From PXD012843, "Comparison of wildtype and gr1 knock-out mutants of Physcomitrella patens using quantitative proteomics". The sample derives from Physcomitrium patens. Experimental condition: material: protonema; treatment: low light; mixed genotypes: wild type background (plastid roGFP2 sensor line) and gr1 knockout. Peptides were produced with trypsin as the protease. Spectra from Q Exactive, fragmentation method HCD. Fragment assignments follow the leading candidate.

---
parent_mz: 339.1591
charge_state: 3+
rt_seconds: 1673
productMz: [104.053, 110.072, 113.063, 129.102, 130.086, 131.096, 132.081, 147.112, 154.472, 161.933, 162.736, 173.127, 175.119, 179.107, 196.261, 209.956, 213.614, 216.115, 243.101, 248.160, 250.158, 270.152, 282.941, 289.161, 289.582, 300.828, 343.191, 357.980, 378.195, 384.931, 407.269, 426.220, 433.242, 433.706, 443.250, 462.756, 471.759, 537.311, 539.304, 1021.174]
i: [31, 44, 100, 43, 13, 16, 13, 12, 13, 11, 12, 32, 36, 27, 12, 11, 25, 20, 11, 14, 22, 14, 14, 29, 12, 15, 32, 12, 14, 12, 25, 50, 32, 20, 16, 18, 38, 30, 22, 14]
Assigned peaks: [(104.053, "M immonium"), (110.072, "H immonium"), (175.119, "y1+"), (213.614, "y3++"), (270.152, "y4++"), (289.161, "y2+"), (378.195, "y6++"), (426.220, "y3+"), (433.706, "y7-H2O++"), (539.304, "y4+")]
Suggested sequence: MEDTLHNR 99%
Explained intensity: 30%
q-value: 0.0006
Measured neutral mass: 1014.455 Da